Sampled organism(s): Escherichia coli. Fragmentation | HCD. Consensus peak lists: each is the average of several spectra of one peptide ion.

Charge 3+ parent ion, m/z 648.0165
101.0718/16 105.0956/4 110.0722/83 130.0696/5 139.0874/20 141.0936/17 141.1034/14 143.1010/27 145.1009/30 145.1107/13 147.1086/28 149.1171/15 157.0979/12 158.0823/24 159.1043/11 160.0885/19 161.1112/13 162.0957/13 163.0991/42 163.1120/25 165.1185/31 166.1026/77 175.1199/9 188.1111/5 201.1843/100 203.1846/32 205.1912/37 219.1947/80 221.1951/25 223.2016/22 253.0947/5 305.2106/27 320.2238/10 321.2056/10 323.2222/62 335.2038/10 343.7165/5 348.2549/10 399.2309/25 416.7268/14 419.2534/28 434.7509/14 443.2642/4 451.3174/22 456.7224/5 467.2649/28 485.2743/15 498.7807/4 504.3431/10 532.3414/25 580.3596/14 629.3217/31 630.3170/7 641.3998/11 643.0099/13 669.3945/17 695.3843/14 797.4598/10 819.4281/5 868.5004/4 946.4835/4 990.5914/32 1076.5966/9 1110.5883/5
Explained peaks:
451.3174,y1
580.3596,y2
695.3843,y3
416.7268,y4++
946.4835,y5
419.2534,b1
532.3414,b2
669.3945,b3
335.2038,b3++
797.4598,b4
399.2309,b4++
868.5004,b5
434.7509,b5++
498.7807,b6++
1110.5883,b7
504.3431,a2
641.3998,a3
101.0718,Imm-Q
110.0722,Imm-H
305.2106,intact tag
Peptide call: (itraq8)-NLHQAQNHDEK(itraq8)
Reliability: 0.99
Runners-up: nothing close
Formula: C68[13C]14H132N26[15N]2O26
Protein: HTH-type transcriptional regulator UlaR (ulaR, P0A9W0)
Protein positions: 70-80
Protein's organism: Escherichia coli
Stretches of unproven order: none